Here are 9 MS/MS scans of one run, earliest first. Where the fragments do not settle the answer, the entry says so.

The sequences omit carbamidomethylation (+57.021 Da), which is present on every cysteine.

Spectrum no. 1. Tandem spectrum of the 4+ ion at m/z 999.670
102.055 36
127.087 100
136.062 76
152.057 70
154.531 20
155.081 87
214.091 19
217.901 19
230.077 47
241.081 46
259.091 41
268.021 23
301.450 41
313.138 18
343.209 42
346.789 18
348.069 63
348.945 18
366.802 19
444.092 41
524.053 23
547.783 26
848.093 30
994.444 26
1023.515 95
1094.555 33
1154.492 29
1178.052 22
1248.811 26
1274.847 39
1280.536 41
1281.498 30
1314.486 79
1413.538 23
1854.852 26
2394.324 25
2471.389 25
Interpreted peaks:
1023.515 y9+
1094.555 y10+ +A
547.783 y10++
1280.536 y33+++
155.081 b2+ +GP
127.087 a2+
102.055 E immonium
Putative peptide: GPPPEEEEEEEEEEEEEEATKEDAEAPGIRDHESL picked at isotope +2 [about even]
Measured neutral mass: 3994.651 Da (M+2 peak)

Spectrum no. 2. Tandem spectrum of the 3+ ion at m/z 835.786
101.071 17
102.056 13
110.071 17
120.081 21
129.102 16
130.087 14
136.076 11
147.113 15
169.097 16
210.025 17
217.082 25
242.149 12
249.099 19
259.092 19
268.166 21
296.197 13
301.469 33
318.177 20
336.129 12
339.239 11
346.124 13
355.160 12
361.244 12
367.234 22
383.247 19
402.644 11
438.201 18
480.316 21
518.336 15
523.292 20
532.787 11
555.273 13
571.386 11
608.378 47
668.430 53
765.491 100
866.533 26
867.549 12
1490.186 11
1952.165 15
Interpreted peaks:
147.113 y1+ +K
361.244 y3+ +LT
571.386 y5+ +PL
668.430 y6+ +P
765.491 y7+ +P
383.247 y7++
866.533 y8+ +T
169.097 b2+ +AP
268.166 b3+ +V
367.234 b4+ +V
480.316 b5+ +L
608.378 b6+ +Q
129.102 y1-H2O+
130.087 y1-NH3+
339.239 a4+
217.082 internal SE
242.149 internal LQ
259.092 internal EE
296.197 internal PVV
346.124 internal SEE
355.160 internal QPE
518.336 internal PPPLL
555.273 internal PEQTV
101.071 Q immonium
102.056 E immonium
Putative peptide: APVVLQPEQTVSEEETPPPLLTK picked at isotope +3 [highly likely]
Intensity explained: 69%; Measured neutral mass: 2504.336 Da (M+3 peak); Stretches of unproven order: A1-P2, P7-E15, P19-L20, L21-T22

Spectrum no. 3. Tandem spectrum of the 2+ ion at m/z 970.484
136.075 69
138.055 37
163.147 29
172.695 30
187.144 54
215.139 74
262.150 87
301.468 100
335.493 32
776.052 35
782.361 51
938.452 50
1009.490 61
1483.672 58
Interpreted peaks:
262.150 y2+ +SR
782.361 y6+
938.452 y8+ +GV
1009.490 y9+ +A
1483.672 y14+
215.139 b2+ +TL
187.144 a2+
136.075 Y immonium
Putative peptide: TLLQGSGCLAGVYLEDSR picked at isotope +1 [highly likely]
Intensity explained: 66%; Measured neutral mass: 1938.953 Da (M+1 peak); Stretches of unproven order: T1-L2, L3-Q4, G5-L9, G11-V12, Y13-D16, S17-R18

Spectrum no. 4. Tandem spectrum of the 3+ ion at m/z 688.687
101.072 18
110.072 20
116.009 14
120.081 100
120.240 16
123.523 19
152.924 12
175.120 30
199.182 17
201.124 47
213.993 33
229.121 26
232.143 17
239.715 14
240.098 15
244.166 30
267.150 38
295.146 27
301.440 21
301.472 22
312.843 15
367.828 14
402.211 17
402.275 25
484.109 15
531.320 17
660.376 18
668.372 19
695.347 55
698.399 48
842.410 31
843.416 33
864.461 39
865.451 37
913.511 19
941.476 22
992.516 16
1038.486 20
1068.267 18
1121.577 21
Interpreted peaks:
175.120 y1+ +R
232.143 y2+ +G
531.320 y5+ +SLV
660.376 y6+ +E
864.461 y8+ +GF
992.516 y9+ +Q
695.347 b7+
842.410 b8+ +F
941.476 b9+ +V
101.072 Q immonium
120.081 F immonium
843.416 b8+ isotope
Putative peptide: ARPSAPDFVQQGFESLVGR picked at isotope +3 [about even] / ARPSAPDFVQ(deam)QGFESLVGR picked at isotope +2 [about even]
A deamidated peptide is hard to tell from a heavier isotope of the unmodified one.
Measured neutral mass: 2063.039 Da (M+3 peak)

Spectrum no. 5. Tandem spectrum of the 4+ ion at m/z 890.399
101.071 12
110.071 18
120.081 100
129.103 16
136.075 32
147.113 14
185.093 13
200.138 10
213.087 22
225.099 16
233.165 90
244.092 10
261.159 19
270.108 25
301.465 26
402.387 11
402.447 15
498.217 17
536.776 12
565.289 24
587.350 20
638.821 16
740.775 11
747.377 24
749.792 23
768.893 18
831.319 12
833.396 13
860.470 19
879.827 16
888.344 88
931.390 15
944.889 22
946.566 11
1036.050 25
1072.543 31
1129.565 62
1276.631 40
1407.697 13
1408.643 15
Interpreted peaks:
147.113 y1+ +K
587.350 y6+
747.377 y7+ +C
860.470 y8+ +I
1072.543 y10+ +PD
536.776 y10++
1129.565 y11+ +G
565.289 y11++
1276.631 y12+ +F
638.821 y12++
261.159 b2+ +LF
129.103 y1-H2O+
233.165 a2+
185.093 internal PD-CO
213.087 internal PD
244.092 internal DQ
270.108 internal PDG
498.217 internal PDGLD
101.071 Q immonium
110.071 H immonium
120.081 F immonium
136.075 Y immonium
Putative peptide: LFPDGLDQTDMHGDSEYN(deam)IMFGPDICGPGTKK picked at isotope +2 [about even] / LFPDGLDQTDMHGDSEYNIMFGPDICGPGTKK picked at isotope +3 [less likely] / LFPDGLDQ(deam)TDMHGDSEYNIMFGPDICGPGTKK picked at isotope +2 [less likely]
A deamidated peptide is hard to tell from a heavier isotope of the unmodified one.
Protein match: Calreticulin (CALR, P28491); Measured neutral mass: 3557.567 Da (M+2 peak)

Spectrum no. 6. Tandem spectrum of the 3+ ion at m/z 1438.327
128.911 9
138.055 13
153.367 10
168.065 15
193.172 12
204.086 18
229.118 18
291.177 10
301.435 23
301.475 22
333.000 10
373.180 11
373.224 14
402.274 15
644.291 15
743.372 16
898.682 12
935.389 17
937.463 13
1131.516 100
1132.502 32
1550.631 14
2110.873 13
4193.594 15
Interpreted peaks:
373.224 y3+ +PTR
935.389 y8+
1131.516 y10+ +PV
229.118 b2+ +VE
Putative peptide: VEYTPYEEGLHSVDVTYDGSPVPSSPFQVPVTEGCDPTR picked at isotope +2 [about even]
Measured neutral mass: 4311.959 Da (M+2 peak)

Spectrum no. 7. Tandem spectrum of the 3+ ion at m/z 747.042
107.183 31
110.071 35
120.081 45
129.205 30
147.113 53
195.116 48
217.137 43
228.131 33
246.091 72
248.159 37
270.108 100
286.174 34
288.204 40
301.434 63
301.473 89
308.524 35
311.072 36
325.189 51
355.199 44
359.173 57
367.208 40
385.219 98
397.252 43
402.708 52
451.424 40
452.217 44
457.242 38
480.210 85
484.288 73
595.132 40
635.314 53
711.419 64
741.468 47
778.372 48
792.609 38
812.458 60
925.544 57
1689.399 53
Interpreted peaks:
147.113 y1+ +K
248.159 y2+ +T
385.219 y3+ +H
484.288 y4+ +V
711.419 y6+ +NL
812.458 y7+ +T
925.544 y8+ +L
270.108 b3+ +DGP
367.208 y3-H2O+
480.210 b5-NH3+
325.189 internal PLN
359.173 internal LNM
110.071 H immonium
Putative peptide: DGPLNMILDDGGDLTNLVHTK picked at isotope +1 [highly likely]
Intensity explained: 42%; Measured neutral mass: 2238.104 Da (M+1 peak); Stretches of unproven order: D1-P3, L4-D13, N16-L17

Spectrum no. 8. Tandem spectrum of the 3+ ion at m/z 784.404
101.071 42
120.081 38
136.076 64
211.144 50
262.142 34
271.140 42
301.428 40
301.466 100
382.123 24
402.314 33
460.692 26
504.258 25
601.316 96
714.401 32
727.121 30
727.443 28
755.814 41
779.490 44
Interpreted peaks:
262.142 y2+ +DK
504.258 y4+ +IE
601.316 y5+ +P
714.401 y6+ +L
271.140 b3+ +AAQ
211.144 internal LP
101.071 Q immonium
120.081 F immonium
136.076 Y immonium
Putative peptide: AAQAPSSFQLLYDLELPIEDK picked at isotope +3 [more likely than not] / AAQAPSSFQ(deam)LLYDLELPIEDK picked at isotope +2 [less likely]
A deamidated peptide is hard to tell from a heavier isotope of the unmodified one.
Measured neutral mass: 2350.190 Da (M+3 peak)

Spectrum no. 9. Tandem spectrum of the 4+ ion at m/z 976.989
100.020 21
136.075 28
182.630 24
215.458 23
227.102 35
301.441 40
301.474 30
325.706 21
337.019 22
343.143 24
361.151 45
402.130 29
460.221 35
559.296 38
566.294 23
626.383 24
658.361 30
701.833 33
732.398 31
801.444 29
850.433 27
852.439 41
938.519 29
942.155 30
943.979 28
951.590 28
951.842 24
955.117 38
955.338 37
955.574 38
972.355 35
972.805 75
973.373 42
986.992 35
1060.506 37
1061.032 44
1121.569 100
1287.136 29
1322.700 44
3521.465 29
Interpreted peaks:
801.444 y7+
938.519 y8+ +H
1322.700 y12+
850.433 y15++ +YVD
986.992 y17++ +SW
1060.506 y18++ +F
1287.136 y22++
361.151 b3+ +VTC
460.221 b4+ +V
559.296 b5+ +V
658.361 b6+ +V
343.143 b3-H2O+
136.075 Y immonium
Putative peptide: VTCVVVDVSQENPEVQFSWYVDGVEVHTAQTRPK picked at isotope +2 [more likely than not] / VTCVVVDVSQEN(deam)PEVQFSWYVDGVEVHTAQTRPK picked at isotope +1 [less likely]
A deamidated peptide is hard to tell from a heavier isotope of the unmodified one.
Measured neutral mass: 3903.927 Da (M+2 peak)

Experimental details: This one is from Sus scrofa domesticus. The proteins had been digested by trypsin. Note that the data were acquired on Q Exactive HF with HCD fragmentation.